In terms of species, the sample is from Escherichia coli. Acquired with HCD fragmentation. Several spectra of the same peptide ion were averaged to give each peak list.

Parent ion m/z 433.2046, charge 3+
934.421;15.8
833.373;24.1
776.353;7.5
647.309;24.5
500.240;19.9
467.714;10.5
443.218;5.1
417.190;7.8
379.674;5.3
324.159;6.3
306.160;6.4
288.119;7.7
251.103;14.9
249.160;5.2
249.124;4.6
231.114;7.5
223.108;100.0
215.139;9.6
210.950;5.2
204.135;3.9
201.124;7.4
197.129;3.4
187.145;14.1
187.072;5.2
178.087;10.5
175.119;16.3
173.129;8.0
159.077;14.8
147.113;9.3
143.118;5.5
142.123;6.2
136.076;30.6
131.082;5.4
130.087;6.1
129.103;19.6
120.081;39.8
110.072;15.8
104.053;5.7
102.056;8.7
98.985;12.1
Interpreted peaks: 175.119 is y1 +R, 306.160 is y2 +M, 443.218 is y3 +H, 500.240 is y4 +G, 647.309 is y5 +F, 324.159 is y5++, 776.353 is y6 +E, 833.373 is y7 +G, 417.190 is y7++, 934.421 is y8 +T, 467.714 is y8++, 251.103 is b2 +SY, 379.674 is y6-H2O++, 223.108 is a2, 131.082 is int(TG-CO), 159.077 is int(TG), 187.072 is int(GE), 187.145 is int(IT-CO), 197.129 is int(IT-H2O), 215.139 is int(IT), 288.119 is int(TGE), 102.056 is E immonium, 104.053 is M immonium, 110.072 is H immonium, 120.081 is F immonium, 136.076 is Y immonium
Potential peptides:
1. SYITGEFGHMR (confident)
Formula: C57H84N16O17S; Theoretical neutral mass: 1296.5921 Da; Share of listed intensity explained: 79%; Cleavages seen: 9 of 10; Organism: Escherichia coli